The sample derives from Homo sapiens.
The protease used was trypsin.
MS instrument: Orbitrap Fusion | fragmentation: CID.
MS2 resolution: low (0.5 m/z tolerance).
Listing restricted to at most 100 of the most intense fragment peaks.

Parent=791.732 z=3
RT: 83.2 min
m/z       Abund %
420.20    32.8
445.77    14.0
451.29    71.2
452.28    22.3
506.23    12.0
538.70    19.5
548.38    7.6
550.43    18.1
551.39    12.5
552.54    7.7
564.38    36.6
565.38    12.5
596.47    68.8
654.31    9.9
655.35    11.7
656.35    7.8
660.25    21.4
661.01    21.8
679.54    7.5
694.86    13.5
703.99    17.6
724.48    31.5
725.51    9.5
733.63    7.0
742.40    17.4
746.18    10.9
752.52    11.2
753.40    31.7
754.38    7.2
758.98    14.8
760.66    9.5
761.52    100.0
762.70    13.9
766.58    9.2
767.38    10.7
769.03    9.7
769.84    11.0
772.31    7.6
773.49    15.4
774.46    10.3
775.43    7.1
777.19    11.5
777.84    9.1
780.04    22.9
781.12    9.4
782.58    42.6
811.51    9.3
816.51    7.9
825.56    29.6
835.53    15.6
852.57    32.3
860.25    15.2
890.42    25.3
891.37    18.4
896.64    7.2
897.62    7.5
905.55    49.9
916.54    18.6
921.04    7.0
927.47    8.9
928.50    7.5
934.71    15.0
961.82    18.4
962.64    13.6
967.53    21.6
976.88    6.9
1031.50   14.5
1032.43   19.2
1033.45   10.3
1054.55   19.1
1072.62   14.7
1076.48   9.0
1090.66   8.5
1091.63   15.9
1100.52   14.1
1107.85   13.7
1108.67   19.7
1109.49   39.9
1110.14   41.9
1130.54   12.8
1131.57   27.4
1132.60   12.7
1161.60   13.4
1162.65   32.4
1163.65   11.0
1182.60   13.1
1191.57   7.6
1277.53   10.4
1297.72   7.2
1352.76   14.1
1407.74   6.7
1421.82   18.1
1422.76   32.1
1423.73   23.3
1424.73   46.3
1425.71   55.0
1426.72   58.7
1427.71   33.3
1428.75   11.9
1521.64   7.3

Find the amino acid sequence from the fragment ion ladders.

Given a precursor m/z of 791.732 and a charge of 3+, the neutral mass equals 2372.174 Da.

y fragments, read from the C-terminus, starting with one water and one proton (19.018):
y1 451.29: +432.27 = K(+304.21)
y2 564.38: +113.09 = L/I
y3 724.48: +160.10 = C(+57.02)
y4 852.57: +128.09 = Q
y5 967.53: +114.96 = D
y6 1054.55: +87.02 = S
y7 1182.60: +128.05 = Q
y8 1297.72: +115.12 = D
y9 1426.72: +129.00 = E
Last y ion to whole peptide (MH+): 946.46 = an unread stretch

b ladder (N-terminus first), start = proton (1.007):
b? 753.40: +752.39 = an unread stretch
b? 890.42: +137.02 = H
b? 1076.48: +186.06 = possibly W, or A + D, or E + G, or S + V
b? 1191.57: +115.09 = D
b? 1521.64: +330.07 = an unread stretch

Joining the ladders at b 890.42 and y 1426.72: 57.05 = G

So far the sequence reads (752.39 Da)HGEDQSDQC[Carbamidomethyl]LK[TMTpro], with masses in place of the unread parts. Any L could be I.

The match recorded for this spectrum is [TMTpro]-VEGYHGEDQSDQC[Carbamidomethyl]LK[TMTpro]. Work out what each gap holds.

[TMTpro]-VEGY accounts for the 752.39 gap (calc. 752.403).
Calculated mass 2372.156 Da; observed 2372.174 Da.

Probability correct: 0.99
Assignments: y1 at 451.29; y2 at 564.38; y3 at 724.48; y4 at 852.57; y5 at 967.53; y6 at 1054.55; y7 at 1182.60; y8 at 1297.72; y9 at 1426.72; y10++ at 742.40; y13++ at 921.04; b4 at 753.40; b5 at 890.42; b5++ at 445.77; b7 at 1076.48; b7++ at 538.70; b8 at 1191.57; b8++ at 596.47; b9++ at 660.25; b10++ at 703.99; b11 at 1521.64; b11++ at 761.52; b12++ at 825.56; b13++ at 905.55; b10-H2O++ at 694.86; b11-H2O++ at 752.52; b12-H2O++ at 816.51; y1 13C at 452.28; y2 13C at 565.38; y3 13C at 725.51; b4 13C at 754.38; b5 13C at 891.37; y9 13C at 1427.71